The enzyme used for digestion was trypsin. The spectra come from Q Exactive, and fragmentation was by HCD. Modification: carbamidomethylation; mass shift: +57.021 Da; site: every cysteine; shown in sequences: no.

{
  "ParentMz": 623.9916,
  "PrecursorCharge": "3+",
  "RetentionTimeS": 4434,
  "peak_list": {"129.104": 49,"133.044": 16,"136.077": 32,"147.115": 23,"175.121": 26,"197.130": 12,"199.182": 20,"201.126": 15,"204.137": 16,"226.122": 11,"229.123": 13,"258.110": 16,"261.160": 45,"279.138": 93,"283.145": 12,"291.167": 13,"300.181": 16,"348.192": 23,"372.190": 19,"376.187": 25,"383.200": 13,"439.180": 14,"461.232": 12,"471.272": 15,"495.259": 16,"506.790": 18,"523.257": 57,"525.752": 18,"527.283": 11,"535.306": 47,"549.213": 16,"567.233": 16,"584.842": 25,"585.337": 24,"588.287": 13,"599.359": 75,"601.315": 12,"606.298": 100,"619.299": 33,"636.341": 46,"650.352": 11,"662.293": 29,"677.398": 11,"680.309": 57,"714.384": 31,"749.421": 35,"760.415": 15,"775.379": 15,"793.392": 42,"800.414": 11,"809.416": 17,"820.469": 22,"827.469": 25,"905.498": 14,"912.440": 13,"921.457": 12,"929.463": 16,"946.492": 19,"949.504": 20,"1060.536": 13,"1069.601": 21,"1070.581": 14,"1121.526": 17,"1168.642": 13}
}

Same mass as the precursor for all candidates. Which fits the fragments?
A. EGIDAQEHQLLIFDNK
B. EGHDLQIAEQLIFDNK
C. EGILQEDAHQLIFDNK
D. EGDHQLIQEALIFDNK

The answer is EGDHQLIQEALIFDNK, option D.

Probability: 0.99
Identified fragments: 147.12 (y1), 261.16 (y2), 376.19 (y3), 523.26 (y4), 636.34 (y5), 749.42 (y6), 820.47 (y7), 949.50 (y8), 567.23 (b5), 680.31 (b6), 793.39 (b7), 921.46 (b8), 461.23 (b8++), 525.75 (b9++), 1121.53 (b10), 129.10 (y1-H2O), 1060.54 (y9-NH3), 549.21 (b5-H2O), 662.29 (b6-H2O), 775.38 (b7-H2O)